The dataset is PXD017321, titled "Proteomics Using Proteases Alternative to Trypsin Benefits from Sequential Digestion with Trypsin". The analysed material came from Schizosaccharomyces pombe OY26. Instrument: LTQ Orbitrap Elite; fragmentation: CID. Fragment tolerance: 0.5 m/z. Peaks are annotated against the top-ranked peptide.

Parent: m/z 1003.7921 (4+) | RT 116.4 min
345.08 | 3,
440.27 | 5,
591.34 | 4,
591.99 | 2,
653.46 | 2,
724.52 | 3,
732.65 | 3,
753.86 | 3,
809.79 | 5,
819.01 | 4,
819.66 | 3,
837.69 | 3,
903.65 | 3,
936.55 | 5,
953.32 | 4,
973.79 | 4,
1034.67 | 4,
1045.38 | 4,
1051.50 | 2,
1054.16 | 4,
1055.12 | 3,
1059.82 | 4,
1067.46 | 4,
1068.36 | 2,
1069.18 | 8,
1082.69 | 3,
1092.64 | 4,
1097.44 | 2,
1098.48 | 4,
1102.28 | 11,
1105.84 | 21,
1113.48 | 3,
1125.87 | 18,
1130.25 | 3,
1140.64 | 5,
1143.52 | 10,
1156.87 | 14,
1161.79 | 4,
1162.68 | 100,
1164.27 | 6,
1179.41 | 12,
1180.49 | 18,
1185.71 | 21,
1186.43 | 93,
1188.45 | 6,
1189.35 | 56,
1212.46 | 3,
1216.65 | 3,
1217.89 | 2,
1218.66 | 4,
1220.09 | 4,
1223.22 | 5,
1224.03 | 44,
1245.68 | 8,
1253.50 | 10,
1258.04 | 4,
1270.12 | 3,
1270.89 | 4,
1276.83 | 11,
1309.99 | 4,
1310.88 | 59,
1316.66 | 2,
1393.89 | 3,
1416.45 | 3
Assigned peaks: 1185.71: y33^3 | 1276.83: b13-18 | 1253.50: y23^2 | 440.27: b5-18 | 591.34: b12^2 | 819.01: b16^2 | 1054.16: y19^2 | 345.08: b4 | 1393.89: b14 | 1416.45: y26^2
Potential peptides:
#1 DAGTIAGLNVIRIVNEPTAAAIAYGLDKTDTEKHIVVY (0.90)
PTMs: none
Theoretical neutral mass: 4011.1317 Da
Mass error: +1.9 ppm
From protein: Endoplasmic reticulum chaperone BiP (bip1, P36604)
Residues: 191-228
Organism: Schizosaccharomyces pombe
Order taken from the database: D1-T4, A6-R12, I13-V14, P17-A19, A20-Y38